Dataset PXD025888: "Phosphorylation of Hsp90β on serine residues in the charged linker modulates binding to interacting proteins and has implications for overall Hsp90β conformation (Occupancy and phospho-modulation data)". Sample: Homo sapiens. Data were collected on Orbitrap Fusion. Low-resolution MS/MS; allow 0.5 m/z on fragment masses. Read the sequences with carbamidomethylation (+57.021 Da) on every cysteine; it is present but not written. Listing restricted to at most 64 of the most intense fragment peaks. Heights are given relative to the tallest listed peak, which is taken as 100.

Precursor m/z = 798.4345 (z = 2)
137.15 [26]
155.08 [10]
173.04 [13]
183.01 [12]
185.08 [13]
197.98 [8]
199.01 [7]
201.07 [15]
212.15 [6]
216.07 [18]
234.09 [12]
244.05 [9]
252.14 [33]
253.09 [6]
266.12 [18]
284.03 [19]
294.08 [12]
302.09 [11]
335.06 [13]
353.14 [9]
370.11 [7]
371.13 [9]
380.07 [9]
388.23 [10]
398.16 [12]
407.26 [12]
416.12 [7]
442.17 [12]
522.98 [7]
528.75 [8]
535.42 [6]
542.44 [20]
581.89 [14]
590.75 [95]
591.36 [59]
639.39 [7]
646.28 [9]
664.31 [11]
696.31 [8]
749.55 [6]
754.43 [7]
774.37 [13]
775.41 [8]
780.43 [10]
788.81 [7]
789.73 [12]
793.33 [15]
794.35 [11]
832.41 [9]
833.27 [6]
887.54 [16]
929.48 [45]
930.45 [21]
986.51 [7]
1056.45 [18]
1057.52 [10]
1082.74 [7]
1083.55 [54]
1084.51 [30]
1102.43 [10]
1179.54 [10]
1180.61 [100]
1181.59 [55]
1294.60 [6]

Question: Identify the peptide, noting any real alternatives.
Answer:
1. EATNPPVIQEEK(+8.01)PK(+8.01) - high, 99%

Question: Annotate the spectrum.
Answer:
y(1)-H2O+ 137.15
y(1)+ 155.08
a(2)+ 173.04
b(2)-H2O+ 183.01
b(2)+ 201.07
y(2)-H2O+ 234.09
y(2)+ 252.14
b(3)-H2O+ 284.03
b(3)+ 302.09
y(3)-H2O+ 370.11
y(3)-NH3+ 371.13
y(3)+ 388.23
b(4)-H2O+ 398.16
b(4)+ 416.12
y(9)++ 542.44
y(10)++ 590.75
y(5)+ 646.28
y(6)+ 774.37
y(6)+ 13C 775.41
precursor-H2O++ 789.73
y(7)+ 887.54
y(8)+ 986.51
y(9)+ 1083.55
y(9)+ 13C 1084.51
y(10)+ 1180.61
y(10)+ 13C 1181.59
y(11)+ 1294.60

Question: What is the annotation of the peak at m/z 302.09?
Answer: m/z 302.09: b(3)+, the first 3 residues (EAT), charge 1+.